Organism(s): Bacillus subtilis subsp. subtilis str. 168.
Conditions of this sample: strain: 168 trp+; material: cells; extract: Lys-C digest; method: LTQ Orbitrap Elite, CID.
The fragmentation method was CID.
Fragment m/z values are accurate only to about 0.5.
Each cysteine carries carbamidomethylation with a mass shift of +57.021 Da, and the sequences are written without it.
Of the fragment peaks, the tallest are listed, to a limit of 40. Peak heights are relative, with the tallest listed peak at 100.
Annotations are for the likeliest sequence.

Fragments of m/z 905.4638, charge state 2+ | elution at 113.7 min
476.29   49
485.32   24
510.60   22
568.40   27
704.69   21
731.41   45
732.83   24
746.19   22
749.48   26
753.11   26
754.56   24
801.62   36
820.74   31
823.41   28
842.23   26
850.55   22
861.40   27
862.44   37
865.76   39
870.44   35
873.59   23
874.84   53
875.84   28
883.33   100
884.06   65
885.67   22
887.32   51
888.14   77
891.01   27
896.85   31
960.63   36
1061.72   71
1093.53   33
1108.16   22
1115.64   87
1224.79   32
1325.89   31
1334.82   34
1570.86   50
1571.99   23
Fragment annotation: 476.29 = y4+, 960.63 = y8+, 1061.72 = y9+ +T, 1224.79 = y10+ +Y, 1325.89 = y11+ +T, 485.32 = b5+, 749.48 = b7+ +TY, 850.55 = b8+ +T, 1093.53 = b10+ +NE, 1334.82 = b12+ +QL, 568.40 = b6-H2O+, 896.85 = precursor-H2O++
Possible identities:
- [Carbamyl]-GTALVTYTNEQLSLEK, 0.30